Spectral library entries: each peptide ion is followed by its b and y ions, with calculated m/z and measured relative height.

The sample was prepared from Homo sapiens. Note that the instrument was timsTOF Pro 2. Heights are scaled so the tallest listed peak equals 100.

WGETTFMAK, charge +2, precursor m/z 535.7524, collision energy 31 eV
244.108 (rel. 40) <b(2)>
349.190 (rel. 37) <y(3)>
474.198 (rel. 46) <b(4)>
496.259 (rel. 73) <y(4)>
597.307 (rel. 50) <y(5)>
698.354 (rel. 48) <y(6)>
827.397 (rel. 42) <y(7)>
884.418 (rel. 100) <y(8)>
924.392 (rel. 32) <b(8)>

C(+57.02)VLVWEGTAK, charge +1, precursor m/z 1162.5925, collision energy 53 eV
260.106 (rel. 93) <b(2)>
658.338 (rel. 73) <b(5)>
691.341 (rel. 64) <y(6)>
790.409 (rel. 100) <y(7)>
844.402 (rel. 36) <b(7)>

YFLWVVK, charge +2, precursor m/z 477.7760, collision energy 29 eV
246.181 (rel. 55) <y(2)>
311.139 (rel. 34) <b(2)>
345.250 (rel. 79) <y(3)>
424.223 (rel. 28) <b(3)>
531.329 (rel. 100) <y(4)>
644.413 (rel. 68) <y(5)>
791.481 (rel. 23) <y(6)>

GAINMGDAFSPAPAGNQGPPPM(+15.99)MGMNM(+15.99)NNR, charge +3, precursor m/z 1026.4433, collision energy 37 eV
356.193 (rel. 58) <b(4)>
403.205 (rel. 37) <y(3)>
487.233 (rel. 34) <b(5)>
544.255 (rel. 27) <b(6)>
659.282 (rel. 45) <b(7)>
664.283 (rel. 88) <y(5)>
711.293 (rel. 56) <y(12)++>
730.319 (rel. 42) <b(8)>
739.804 (rel. 100) <y(13)++>
852.345 (rel. 45) <y(7)>
860.855 (rel. 60) <y(15)++>
877.387 (rel. 52) <b(9)>
924.884 (rel. 43) <y(17)++>
964.419 (rel. 36) <b(10)>
973.410 (rel. 90) <y(18)++>
1057.455 (rel. 26) <y(20)++>
1100.971 (rel. 63) <y(21)++>
1132.509 (rel. 48) <b(12)>
1174.506 (rel. 56) <y(22)++>
1267.538 (rel. 60) <y(24)++>
1421.579 (rel. 30) <y(12)>

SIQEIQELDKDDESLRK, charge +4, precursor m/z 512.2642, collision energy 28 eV
329.182 (rel. 45) <b(3)>
374.203 (rel. 46) <y(6)++>
458.225 (rel. 50) <b(4)>
503.330 (rel. 14) <y(4)>
553.278 (rel. 63) <y(9)++>
571.309 (rel. 35) <b(5)>
609.820 (rel. 89) <y(10)++>
632.373 (rel. 32) <y(5)>
674.341 (rel. 61) <y(11)++>
738.370 (rel. 100) <y(12)++>
747.400 (rel. 28) <y(6)>
859.434 (rel. 43) <y(14)++>
862.427 (rel. 48) <y(7)>

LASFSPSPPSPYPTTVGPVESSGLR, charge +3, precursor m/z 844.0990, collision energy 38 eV
506.261 (rel. 52) <b(5)>
519.289 (rel. 41) <y(5)>
603.314 (rel. 82) <b(6)>
648.331 (rel. 53) <y(6)>
650.349 (rel. 84) <y(13)++>
690.346 (rel. 71) <b(7)>
747.400 (rel. 16) <y(7)>
780.407 (rel. 100) <y(15)++>
787.398 (rel. 42) <b(8)>
844.452 (rel. 53) <y(8)>
884.451 (rel. 37) <b(9)>
901.474 (rel. 55) <y(9)>
920.976 (rel. 45) <y(18)++>
964.492 (rel. 38) <y(19)++>
1000.542 (rel. 32) <y(10)>
1013.018 (rel. 56) <y(20)++>
1056.534 (rel. 18) <y(21)++>
1101.590 (rel. 57) <y(11)>
1231.599 (rel. 54) <b(12)>

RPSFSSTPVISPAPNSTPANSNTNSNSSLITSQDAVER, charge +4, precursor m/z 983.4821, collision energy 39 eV
480.251 (rel. 79) <b(9)++>
536.793 (rel. 82) <b(10)++>
580.309 (rel. 71) <b(11)++>
589.294 (rel. 51) <y(5)>
609.820 (rel. 52) <y(11)++>
664.354 (rel. 47) <b(13)++>
717.353 (rel. 42) <y(6)>
753.873 (rel. 47) <y(14)++>
763.373 (rel. 38) <b(7)>
804.385 (rel. 24) <y(7)>
810.895 (rel. 78) <y(15)++>
863.942 (rel. 49) <b(17)++>
905.432 (rel. 27) <y(8)>
959.495 (rel. 100) <b(9)>
1018.516 (rel. 41) <y(9)>
1072.579 (rel. 30) <b(10)>
1103.023 (rel. 38) <y(21)++>
1159.611 (rel. 21) <b(11)>
1327.700 (rel. 20) <b(13)>
1357.144 (rel. 37) <b(27)++>
1400.660 (rel. 44) <b(28)++>

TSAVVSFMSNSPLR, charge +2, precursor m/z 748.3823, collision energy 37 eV
260.124 (rel. 93) <b(3)>
359.193 (rel. 57) <b(4)>
385.256 (rel. 78) <y(3)>
458.261 (rel. 73) <b(5)>
472.288 (rel. 49) <y(4)>
545.293 (rel. 59) <b(6)>
586.331 (rel. 21) <y(5)>
673.363 (rel. 98) <y(6)>
804.403 (rel. 61) <y(7)>
951.472 (rel. 82) <y(8)>
1038.504 (rel. 100) <y(9)>
1137.572 (rel. 49) <y(10)>
1236.641 (rel. 37) <y(11)>

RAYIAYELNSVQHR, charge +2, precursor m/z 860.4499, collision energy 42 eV
440.236 (rel. 46) <y(3)>
626.337 (rel. 73) <y(5)>
740.380 (rel. 97) <y(6)>
853.464 (rel. 49) <y(7)>
867.436 (rel. 100) <b(7)>
1094.563 (rel. 51) <b(9)>

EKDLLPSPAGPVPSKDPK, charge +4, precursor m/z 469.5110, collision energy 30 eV
244.166 (rel. 37) <y(2)>
258.145 (rel. 72) <b(2)>
359.193 (rel. 46) <y(3)>
440.742 (rel. 100) <b(8)++>
462.761 (rel. 62) <y(9)++>
486.256 (rel. 49) <b(4)>
487.287 (rel. 45) <y(4)>
546.806 (rel. 50) <y(11)++>
574.320 (rel. 29) <y(5)>
599.340 (rel. 45) <b(5)>
671.372 (rel. 51) <y(6)>
696.393 (rel. 53) <b(6)>
770.441 (rel. 21) <y(7)>
783.425 (rel. 10) <b(7)>
867.493 (rel. 54) <y(8)>
924.515 (rel. 30) <y(9)>
995.552 (rel. 38) <y(10)>
1092.605 (rel. 38) <y(11)>
1204.657 (rel. 14) <b(12)>

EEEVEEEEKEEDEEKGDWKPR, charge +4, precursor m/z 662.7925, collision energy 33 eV
272.172 (rel. 51) <y(2)>
388.135 (rel. 57) <b(3)>
586.346 (rel. 100) <y(4)>
758.394 (rel. 35) <y(6)>
823.394 (rel. 74) <y(13)++>
887.916 (rel. 73) <y(14)++>
945.884 (rel. 63) <b(15)++>

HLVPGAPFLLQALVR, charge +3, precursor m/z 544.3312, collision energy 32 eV
251.150 (rel. 51) <b(2)>
336.695 (rel. 100) <b(7)++>
350.219 (rel. 67) <b(3)>
350.229 (rel. 60) <y(6)++>
458.309 (rel. 98) <y(4)>
504.293 (rel. 72) <b(5)>
528.832 (rel. 63) <y(9)++>
564.350 (rel. 65) <y(10)++>
575.330 (rel. 70) <b(6)>
586.367 (rel. 44) <y(5)>
699.451 (rel. 95) <y(6)>
812.535 (rel. 56) <y(7)>
819.451 (rel. 71) <b(8)>
932.535 (rel. 32) <b(9)>
959.604 (rel. 39) <y(8)>

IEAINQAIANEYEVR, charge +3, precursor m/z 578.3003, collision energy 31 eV
243.134 (rel. 38) <b(2)>
274.187 (rel. 64) <y(2)>
314.171 (rel. 73) <b(3)>
403.230 (rel. 62) <y(3)>
427.255 (rel. 45) <b(4)>
541.298 (rel. 51) <b(5)>
566.293 (rel. 74) <y(4)>
653.823 (rel. 37) <y(11)++>
669.357 (rel. 45) <b(6)>
695.336 (rel. 60) <y(5)>
740.394 (rel. 81) <b(7)>
809.379 (rel. 93) <y(6)>
853.478 (rel. 54) <b(8)>
880.416 (rel. 100) <y(7)>
993.500 (rel. 46) <y(8)>
1064.537 (rel. 39) <y(9)>